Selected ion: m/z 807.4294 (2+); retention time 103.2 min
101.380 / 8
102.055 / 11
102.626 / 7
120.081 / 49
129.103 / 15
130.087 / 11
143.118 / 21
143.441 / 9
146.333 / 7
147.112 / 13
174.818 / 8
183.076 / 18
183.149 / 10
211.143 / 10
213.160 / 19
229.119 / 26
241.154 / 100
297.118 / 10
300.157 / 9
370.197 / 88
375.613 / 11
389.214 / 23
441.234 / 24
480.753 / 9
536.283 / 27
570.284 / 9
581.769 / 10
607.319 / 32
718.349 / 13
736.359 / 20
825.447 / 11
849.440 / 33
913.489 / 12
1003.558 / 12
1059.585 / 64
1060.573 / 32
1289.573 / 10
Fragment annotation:
147.11 y1
389.21 y4
536.28 y5
607.32 y6
736.36 y7
849.44 y8
1059.59 y10
241.15 b2
370.20 b3
441.23 b4
129.10 y1-H2O
130.09 y1-NH3
718.35 y7-H2O
1060.57 b10-H2O
213.16 a2
183.15 int(PL-CO)
211.14 int(PL)
229.12 int(VE)
300.16 int(VEA)
102.06 E immonium
120.08 F immonium
Peptide call: (fo)-IVEANPLLEAFGNAK, probability 85%
Modified residues: formylation on the N-terminus | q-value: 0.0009 | Protein's organism: Homo sapiens | Observed mass: 1612.844 Da

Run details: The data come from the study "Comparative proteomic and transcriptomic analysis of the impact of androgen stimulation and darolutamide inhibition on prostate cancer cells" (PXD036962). Sample: Homo sapiens. Experimental condition: strain: VCaP; material: prostate cancer cell line. Digested with trypsin. How were the spectra acquired? On Q Exactive Plus, using HCD.